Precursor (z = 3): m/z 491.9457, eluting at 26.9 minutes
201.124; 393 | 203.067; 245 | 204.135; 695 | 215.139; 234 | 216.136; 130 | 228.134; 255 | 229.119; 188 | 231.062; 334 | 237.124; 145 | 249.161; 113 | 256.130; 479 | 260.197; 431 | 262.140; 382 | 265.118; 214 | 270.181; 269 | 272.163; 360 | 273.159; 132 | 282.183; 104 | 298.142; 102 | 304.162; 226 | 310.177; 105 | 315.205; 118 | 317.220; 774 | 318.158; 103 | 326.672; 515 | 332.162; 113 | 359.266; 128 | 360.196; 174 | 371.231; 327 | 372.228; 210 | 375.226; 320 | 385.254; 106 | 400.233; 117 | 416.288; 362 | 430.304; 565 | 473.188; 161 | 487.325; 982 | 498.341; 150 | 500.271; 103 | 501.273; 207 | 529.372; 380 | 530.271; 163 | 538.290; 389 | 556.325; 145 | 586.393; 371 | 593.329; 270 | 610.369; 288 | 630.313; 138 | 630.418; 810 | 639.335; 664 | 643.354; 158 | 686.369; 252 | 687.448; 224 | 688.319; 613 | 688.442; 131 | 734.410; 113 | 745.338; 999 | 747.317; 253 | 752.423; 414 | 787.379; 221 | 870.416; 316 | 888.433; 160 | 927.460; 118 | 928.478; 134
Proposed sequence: SK(+57.02)VEEDVTVAVLK (confidence 0.35); alternatively SKVEEDVTVAVLK(+57.02) (confidence 0.15); alternatively (+57.02)-SKVEEDVTVAVLK (confidence 0.10); alternatively SKVE(+57.02)EDVTVAVLK (confidence 0.05)
Too few site-determining ions to place the modification firmly.
Peak assignments (top candidate): b2-NH3 = 256.130, y2 = 260.197, VAV internal = 270.181, TVA internal = 272.163, b2 = 273.159, y3 = 359.266, VTVA internal = 371.231, b3 = 372.228, y4 = 430.304, VEED internal = 473.188, b4 = 501.273, y5 = 529.372, b5 = 630.313, y6 = 630.418, b6 = 745.338, b8-H2O = 927.460

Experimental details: The sample under study is from Galleria mellonella. Conditions of this sample: material: saliva; time: larva; medium: beeswax. Proteins were proteolysed with trypsin. The mass spectrometer was Q Exactive HF.